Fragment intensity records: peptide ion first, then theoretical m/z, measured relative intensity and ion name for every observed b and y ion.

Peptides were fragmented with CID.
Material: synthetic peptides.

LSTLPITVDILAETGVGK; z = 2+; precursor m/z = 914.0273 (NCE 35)
1412.800 | 1000 = y14,
706.903 | 266 = y14++,
1002.547 | 201 = y10,
661.352 | 174 = y7,
1202.663 | 162 = y12,
774.436 | 113 = y8,
1101.615 | 97 = y11,
887.520 | 94 = y9,
590.314 | 64 = y6,
415.255 | 63 = b4,
763.445 | 60 = y15++,
625.392 | 56 = b6,
813.969 | 56 = y16++,
512.308 | 55 = b5,
1315.747 | 47 = y13,
461.272 | 39 = y5,
726.440 | 38 = b7,
857.485 | 36 = y17++,
302.171 | 28 = b3,
1053.619 | 28 = b10,
825.508 | 28 = b8,
360.224 | 24 = y4,
1166.703 | 22 = b11,
1623.920 | 20 = b16,
1525.884 | 17 = y15,
1467.830 | 16 = b14,
1366.783 | 15 = b13,
940.535 | 14 = b9,
303.203 | 13 = y3,
658.377 | 12 = y13++,
1626.931 | 11 = y16,
444.263 | 9 = y9++,
601.835 | 8 = y12++,
1680.942 | 7 = b17,
1524.852 | 6 = b15,
551.311 | 5 = y11++,
1237.740 | 3 = b12

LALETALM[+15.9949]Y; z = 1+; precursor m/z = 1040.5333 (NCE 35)
859.459 | 1000 = b8,
712.424 | 652 = b7,
599.340 | 439 = b6,
614.285 | 242 = y5,
856.412 | 174 = y7,
528.303 | 119 = b5,
743.328 | 105 = y6,
442.201 | 85 = y3,
513.238 | 77 = y4,
329.117 | 66 = y2,
427.255 | 23 = b4,
927.449 | 5 = y8,
298.213 | 4 = b3

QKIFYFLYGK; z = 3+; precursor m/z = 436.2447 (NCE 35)
480.282 | 1000 = y4,
627.350 | 865 = y5,
367.198 | 854 = y3,
314.179 | 397 = y5++,
414.226 | 268 = b6++,
340.692 | 218 = b5++,
470.768 | 145 = b7++,
240.644 | 137 = y4++,
395.710 | 109 = y6++,
680.377 | 95 = b5,
589.834 | 73 = y9++,
790.413 | 71 = y6,
827.445 | 66 = b6,
204.134 | 64 = y2,
580.811 | 51 = b9++,
517.313 | 50 = b4,
552.300 | 39 = b8++,
525.787 | 31 = y8++,
129.084 | 21 = b2++,
259.160 | 21 = b4++,
370.245 | 19 = b3,
147.113 | 17 = y1,
469.245 | 16 = y7++,
937.482 | 14 = y7,
184.102 | 11 = y3++,
1050.566 | 7 = y8,
940.529 | 5 = b7,
257.161 | 4 = b2,
185.626 | 4 = b3++

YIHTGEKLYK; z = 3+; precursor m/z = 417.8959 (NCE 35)
488.267 | 1000 = y8++,
544.809 | 104 = y9++,
277.155 | 73 = b2,
553.287 | 44 = b9++,
737.419 | 21 = y6,
838.467 | 20 = y7,
310.176 | 18 = y2,
423.260 | 15 = y3,
369.213 | 14 = y6++,
471.756 | 14 = b8++,
276.181 | 13 = y4++,
701.325 | 13 = b6,
829.420 | 12 = b7,
147.113 | 11 = y1,
551.355 | 10 = y4,
212.134 | 4 = y3++,
515.261 | 4 = b4,
351.166 | 4 = b6++,
942.504 | 3 = b8,
680.398 | 3 = y5,
258.134 | 2 = b4++,
572.283 | 2 = b5,
340.703 | 2 = y5++,
419.737 | 1 = y7++,
975.526 | 1 = y8,
1088.610 | 1 = y9

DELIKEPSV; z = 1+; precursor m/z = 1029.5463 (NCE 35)
728.383 | 1000 = b6,
471.245 | 145 = b4,
358.161 | 117 = b3,
559.309 | 97 = y5,
914.519 | 70 = y8,
599.340 | 41 = b5,
912.467 | 33 = b8,
785.477 | 29 = y7,
825.435 | 26 = b7,
672.393 | 25 = y6,
431.214 | 9 = y4,
302.171 | 7 = y3

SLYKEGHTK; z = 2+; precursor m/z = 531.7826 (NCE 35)
431.725 | 1000 = y7++,
862.442 | 537 = y7,
571.283 | 456 = y5,
699.378 | 446 = y6,
815.405 | 242 = b7,
458.730 | 225 = b8++,
442.241 | 220 = y4,
916.452 | 172 = b8,
201.123 | 138 = b2,
248.160 | 134 = y2,
621.324 | 130 = b5,
488.267 | 110 = y8++,
364.187 | 71 = b3,
492.282 | 50 = b4,
408.206 | 49 = b7++,
385.219 | 43 = y3,
350.193 | 42 = y6++,
678.346 | 26 = b6,
286.145 | 5 = y5++,
311.166 | 5 = b5++,
975.526 | 2 = y8